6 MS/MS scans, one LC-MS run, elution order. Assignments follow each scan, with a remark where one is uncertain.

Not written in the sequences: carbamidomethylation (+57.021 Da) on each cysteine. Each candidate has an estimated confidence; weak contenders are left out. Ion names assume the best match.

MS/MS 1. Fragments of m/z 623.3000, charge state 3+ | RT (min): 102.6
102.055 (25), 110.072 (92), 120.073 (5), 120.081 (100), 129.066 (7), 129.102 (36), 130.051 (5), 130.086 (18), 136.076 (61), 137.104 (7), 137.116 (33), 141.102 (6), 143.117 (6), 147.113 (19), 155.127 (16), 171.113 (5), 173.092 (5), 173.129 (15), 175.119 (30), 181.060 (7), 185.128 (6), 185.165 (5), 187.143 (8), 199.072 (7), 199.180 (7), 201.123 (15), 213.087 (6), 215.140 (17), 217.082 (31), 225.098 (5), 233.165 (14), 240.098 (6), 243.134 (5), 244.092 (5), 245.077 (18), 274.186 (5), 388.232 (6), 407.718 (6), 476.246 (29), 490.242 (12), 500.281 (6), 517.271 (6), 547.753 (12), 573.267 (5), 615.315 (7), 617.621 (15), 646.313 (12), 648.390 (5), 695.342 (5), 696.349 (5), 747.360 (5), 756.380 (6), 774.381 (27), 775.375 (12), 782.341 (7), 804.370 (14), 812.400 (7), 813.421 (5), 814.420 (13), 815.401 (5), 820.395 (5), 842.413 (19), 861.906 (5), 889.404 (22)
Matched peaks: imm. E (102.055), imm. H (110.072), imm. F (120.081), imm. Y (136.076), y1+ (175.119), a2+ (233.165), N[Deamidated]Q internal (244.092), y2+ (274.186), y3+ (388.232), b7++ (490.242), y4+ (517.271), b8++ (547.753), precursor-NH3+++ (617.621), y5+ (646.313), b5+ (695.342), y6+ (774.381), y12++ (804.370), a6+ (814.420), b6+ (842.413), y7+ (889.404)
First choice: FLDRYFHN[Deamidated]QEENVR
Match confidence: 98%
Alternative assignments: none in contention

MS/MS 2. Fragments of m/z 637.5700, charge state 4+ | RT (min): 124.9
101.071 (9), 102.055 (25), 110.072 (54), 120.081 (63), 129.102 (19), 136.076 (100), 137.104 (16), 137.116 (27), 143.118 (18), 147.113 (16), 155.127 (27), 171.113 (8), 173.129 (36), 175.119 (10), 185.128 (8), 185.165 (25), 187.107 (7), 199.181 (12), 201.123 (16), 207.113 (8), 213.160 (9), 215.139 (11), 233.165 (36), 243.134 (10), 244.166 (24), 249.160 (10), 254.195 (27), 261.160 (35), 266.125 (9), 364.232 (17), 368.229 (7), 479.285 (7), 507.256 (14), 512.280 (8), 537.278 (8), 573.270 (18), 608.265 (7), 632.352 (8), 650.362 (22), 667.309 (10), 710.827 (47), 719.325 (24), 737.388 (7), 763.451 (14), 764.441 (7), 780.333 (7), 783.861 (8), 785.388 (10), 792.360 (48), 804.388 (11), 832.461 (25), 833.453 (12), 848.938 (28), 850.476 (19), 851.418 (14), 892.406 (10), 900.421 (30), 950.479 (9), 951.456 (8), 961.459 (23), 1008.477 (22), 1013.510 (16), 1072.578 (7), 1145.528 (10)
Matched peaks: imm. Q (101.071), imm. E (102.055), imm. H (110.072), y1-H2O+ (129.102), imm. Y (136.076), y1+ (147.113), y2+ (261.160)
First choice: [Carbamyl]-EHIQVISNYSQQARALNYQNK
Match confidence: 40%
Alternative assignments: something else - 60%

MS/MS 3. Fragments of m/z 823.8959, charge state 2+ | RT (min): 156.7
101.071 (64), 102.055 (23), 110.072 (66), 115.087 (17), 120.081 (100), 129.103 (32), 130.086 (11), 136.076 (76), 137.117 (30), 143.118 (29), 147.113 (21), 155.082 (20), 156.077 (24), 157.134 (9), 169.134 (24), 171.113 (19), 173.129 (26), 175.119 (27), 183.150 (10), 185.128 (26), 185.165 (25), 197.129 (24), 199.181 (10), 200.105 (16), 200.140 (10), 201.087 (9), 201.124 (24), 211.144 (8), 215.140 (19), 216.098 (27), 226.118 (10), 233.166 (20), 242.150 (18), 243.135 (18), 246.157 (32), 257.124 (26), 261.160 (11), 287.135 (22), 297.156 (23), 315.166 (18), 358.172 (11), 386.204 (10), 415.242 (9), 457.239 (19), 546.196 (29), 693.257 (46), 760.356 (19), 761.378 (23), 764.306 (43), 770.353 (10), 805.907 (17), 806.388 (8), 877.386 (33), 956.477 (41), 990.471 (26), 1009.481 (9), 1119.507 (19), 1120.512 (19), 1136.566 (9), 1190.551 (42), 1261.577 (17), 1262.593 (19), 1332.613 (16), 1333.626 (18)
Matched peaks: imm. Q (101.071), imm. E (102.055), imm. H (110.072), imm. F (120.081), y1+ (156.077), y2+ (257.124), SQA internal (287.135), b3-H2O+ (297.156), b3+ (315.166), SQAA internal (358.172), b4+ (386.204), b5+ (457.239), y4+ (546.196), y5+ (693.257), y6+ (764.306), y7+ (877.386), y8+ (990.471), y9+ (1119.507), y9+ M+1 (1120.512), y10+ (1190.551), y11+ (1261.577), y12+ (1332.613), y12+ M+1 (1333.626)
First choice: VSQAAAELLAFCETH
Match confidence: 99%
Alternative assignments: none in contention

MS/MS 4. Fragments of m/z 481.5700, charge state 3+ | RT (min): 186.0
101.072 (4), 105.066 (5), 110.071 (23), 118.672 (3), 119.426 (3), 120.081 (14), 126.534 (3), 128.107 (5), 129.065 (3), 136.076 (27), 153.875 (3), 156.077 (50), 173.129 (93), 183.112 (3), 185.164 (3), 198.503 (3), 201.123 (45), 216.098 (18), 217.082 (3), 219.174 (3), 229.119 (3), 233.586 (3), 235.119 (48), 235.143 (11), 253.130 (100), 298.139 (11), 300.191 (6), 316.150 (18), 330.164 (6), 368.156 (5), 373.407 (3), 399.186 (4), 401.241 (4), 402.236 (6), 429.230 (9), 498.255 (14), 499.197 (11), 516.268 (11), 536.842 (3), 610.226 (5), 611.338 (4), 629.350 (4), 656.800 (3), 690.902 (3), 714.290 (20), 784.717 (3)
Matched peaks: imm. Q (101.072), imm. H (110.071), y1+ (156.077), a2+ (173.129), b2-H2O+ (183.112), b2+ (201.123), SQ internal (216.098), TD internal (217.082), DL internal (229.119), y2-H2O+ (235.119), y2+ (253.130), VTD-H2O internal (298.139), b3+ (300.191), VTD internal (316.150), TDL internal (330.164), y3+ (368.156), b4+ (401.241), b5-H2O+ (498.255), y4+ (499.197), b5+ (516.268), y5-NH3+ (610.226), b6-H2O+ (611.338), b6+ (629.350), y6+ (714.290)
First choice: SIVTDLVSQMDPH via the M+1 peak
Match confidence: 90%
Alternative assignments: none in contention

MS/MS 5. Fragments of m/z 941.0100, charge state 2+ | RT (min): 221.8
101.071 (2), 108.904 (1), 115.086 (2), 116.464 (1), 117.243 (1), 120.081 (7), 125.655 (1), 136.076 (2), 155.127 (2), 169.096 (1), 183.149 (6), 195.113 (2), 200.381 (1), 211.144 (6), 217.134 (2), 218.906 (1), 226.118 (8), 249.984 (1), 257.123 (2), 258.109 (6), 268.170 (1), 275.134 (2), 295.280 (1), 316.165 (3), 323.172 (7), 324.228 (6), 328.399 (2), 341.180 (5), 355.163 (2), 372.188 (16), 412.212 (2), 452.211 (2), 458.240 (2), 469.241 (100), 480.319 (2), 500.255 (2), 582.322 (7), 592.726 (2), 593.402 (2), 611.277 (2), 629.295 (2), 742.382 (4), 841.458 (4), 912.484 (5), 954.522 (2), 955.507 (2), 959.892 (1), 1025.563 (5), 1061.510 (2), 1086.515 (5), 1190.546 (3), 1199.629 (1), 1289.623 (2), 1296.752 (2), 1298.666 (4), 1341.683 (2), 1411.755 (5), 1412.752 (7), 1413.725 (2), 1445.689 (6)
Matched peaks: imm. Q (101.071), y2+ (257.123), y6+ (742.382), y7+ (841.458), y8+ (954.522), y11+ (1298.666), y12+ (1411.755), b12+ (1412.752)
First choice: MQLPLALCLVCLLVHT
Match confidence: 80%
Alternative assignments: something else - 20%

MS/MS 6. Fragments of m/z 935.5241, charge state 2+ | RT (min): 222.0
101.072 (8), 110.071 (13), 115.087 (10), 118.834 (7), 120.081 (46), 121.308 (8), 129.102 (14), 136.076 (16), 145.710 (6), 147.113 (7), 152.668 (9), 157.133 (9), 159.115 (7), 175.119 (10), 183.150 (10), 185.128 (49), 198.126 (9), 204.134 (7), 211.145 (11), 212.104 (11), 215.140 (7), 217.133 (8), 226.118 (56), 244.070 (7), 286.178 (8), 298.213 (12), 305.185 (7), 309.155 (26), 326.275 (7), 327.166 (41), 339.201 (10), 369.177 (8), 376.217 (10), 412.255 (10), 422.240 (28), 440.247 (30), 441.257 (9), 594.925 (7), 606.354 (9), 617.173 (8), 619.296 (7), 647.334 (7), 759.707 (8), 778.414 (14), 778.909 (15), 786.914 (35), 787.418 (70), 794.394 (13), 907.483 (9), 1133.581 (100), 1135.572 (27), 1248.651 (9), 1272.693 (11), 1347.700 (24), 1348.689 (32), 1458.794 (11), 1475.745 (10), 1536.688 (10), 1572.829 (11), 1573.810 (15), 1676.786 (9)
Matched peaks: imm. Q (101.072), imm. F (120.081), y1-H2O+ (129.102), y1+ (147.113), a2+ (157.133), b2+ (185.128), y2+ (204.134), b3+ (298.213), y3+ (305.185), PQT-H2O internal (309.155), PQT internal (327.166), LPQ internal (339.201), y4+ (376.217), LPQT internal (440.247), b6-H2O+ (606.354), y7+ (647.334), y15-NH3++ (778.414), y15++ (786.914), y8+ (794.394), y9+ (907.483), y11+ (1133.581), y13+ (1347.700), y14+ (1475.745), y15+ (1572.829)
First choice: LALPQTLPEIFEAAATGK
Match confidence: 99%
Alternative assignments: none in contention

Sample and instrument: The sample analysed here came from Homo sapiens. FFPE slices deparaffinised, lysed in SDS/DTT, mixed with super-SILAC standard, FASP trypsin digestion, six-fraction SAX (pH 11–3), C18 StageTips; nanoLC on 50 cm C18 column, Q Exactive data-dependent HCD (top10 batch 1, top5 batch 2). Conditions of this sample: material: formalin-fixed paraffin-embedded tumor tissue; clinical group: diffuse large B-cell lymphoma; mixed: patient tumor and super-SILAC cell line standard; extract: tryptic peptides, strong anion exchange fractionation. Note that fragmentation was by HCD.